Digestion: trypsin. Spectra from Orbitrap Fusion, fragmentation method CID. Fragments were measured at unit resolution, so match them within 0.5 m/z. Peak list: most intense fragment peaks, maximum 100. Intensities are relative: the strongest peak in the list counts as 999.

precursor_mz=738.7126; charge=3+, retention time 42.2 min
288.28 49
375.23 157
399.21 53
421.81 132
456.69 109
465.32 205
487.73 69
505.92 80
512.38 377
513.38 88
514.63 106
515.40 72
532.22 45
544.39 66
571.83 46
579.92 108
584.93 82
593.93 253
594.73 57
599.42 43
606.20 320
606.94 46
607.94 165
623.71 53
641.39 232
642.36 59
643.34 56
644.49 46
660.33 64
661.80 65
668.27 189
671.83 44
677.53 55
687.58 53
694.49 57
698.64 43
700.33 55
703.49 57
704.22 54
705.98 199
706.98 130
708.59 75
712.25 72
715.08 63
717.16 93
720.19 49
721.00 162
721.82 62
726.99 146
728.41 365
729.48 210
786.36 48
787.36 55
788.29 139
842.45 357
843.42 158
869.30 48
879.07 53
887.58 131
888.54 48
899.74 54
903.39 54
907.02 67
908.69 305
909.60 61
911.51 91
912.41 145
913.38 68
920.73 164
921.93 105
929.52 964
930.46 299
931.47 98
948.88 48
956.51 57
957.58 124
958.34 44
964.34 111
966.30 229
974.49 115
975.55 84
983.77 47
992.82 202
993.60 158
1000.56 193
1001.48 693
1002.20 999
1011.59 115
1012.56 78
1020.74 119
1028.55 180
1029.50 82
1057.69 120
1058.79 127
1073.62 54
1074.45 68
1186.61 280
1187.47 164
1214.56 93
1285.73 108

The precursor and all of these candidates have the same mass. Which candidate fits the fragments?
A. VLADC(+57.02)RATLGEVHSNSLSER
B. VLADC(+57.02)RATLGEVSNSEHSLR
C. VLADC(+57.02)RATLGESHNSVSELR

Select B (VLADC(+57.02)RATLGEVSNSEHSLR). Count of matched b and y ions: 22 for A, 30 for B and 20 for C.

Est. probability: 0.99
Peak identities: {"y2": 288.28, "y3": 375.23, "y4": 512.38, "y5": 641.39, "y6": 728.41, "y7": 842.45, "y7++": 421.81, "y8": 929.52, "y8++": 465.32, "y9": 1028.55, "y11": 1214.56, "y11++": 607.94, "y13++": 715.08, "y16++": 908.69, "y16+++": 606.20, "y17++": 966.30, "y18++": 1001.48, "y18+++": 668.27, "b4": 399.21, "b7": 786.36, "b8": 887.58, "b9": 1000.56, "b11": 1186.61, "b11++": 593.93, "b12": 1285.73, "b15++": 787.36, "b17++": 920.73, "b18++": 964.34, "b19++": 1020.74, "y8-NH3": 912.41, "b11-H2O++": 584.93, "y19+++ or y13-H2O++": 705.98, "y8-H2O or b17-H2O++": 911.51, "b19-H2O++ or y9-NH3": 1011.59, "y4 iso1": 513.38, "y5 iso1": 642.36, "y6 iso1": 729.48, "y7 iso1": 843.42, "b8 iso1": 888.54, "y8-NH3 iso1": 913.38, "y8 iso1": 930.46, "y9 iso1": 1029.50, "b11 iso1": 1187.47}